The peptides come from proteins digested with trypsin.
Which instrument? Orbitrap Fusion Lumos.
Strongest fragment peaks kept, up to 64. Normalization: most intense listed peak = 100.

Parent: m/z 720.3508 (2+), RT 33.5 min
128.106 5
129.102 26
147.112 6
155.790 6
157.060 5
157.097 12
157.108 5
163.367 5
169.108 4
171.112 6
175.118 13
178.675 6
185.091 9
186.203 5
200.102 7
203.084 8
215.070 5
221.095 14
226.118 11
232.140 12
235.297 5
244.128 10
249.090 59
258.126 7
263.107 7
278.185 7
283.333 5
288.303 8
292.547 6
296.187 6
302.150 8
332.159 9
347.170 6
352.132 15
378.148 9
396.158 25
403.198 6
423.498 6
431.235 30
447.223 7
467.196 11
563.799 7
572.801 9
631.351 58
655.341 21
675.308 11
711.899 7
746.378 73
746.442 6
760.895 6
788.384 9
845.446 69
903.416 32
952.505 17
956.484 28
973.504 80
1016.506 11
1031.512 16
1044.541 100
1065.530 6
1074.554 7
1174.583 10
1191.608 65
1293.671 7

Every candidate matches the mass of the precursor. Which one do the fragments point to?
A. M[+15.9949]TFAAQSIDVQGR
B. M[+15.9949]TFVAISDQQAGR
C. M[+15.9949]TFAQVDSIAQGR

C
b and y ions matched to peaks: 8 for A, 7 for B and 12 for C.

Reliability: almost certain, 99%
Identified fragments: 157.108 -> y1-H2O; 175.118 -> y1; 185.091 -> b2-CH4SO; 200.102 -> internal-AQ; 221.095 -> a2; 232.140 -> y2; 249.090 -> b2; 332.159 -> b3-CH4SO; 347.170 -> internal-FAQ; 378.148 -> b3-H2O; 396.158 -> b3; 403.198 -> b4-CH4SO; 431.235 -> y4; 467.196 -> b4; 631.351 -> y6; 746.378 -> y7; 845.446 -> y8; 956.484 -> y9-NH3; 973.504 -> y9; 1044.541 -> y10; 1174.583 -> y11-NH3; 1191.608 -> y11
Looks chimeric with: RC[+57.0215]NLMLDKIPTVPM[+15.9949]AQEK [z=3] - 147.112 -> y1; 675.308 -> b5; 788.384 -> b6; 903.416 -> b7; 1016.506 -> y9; 1031.512 -> b8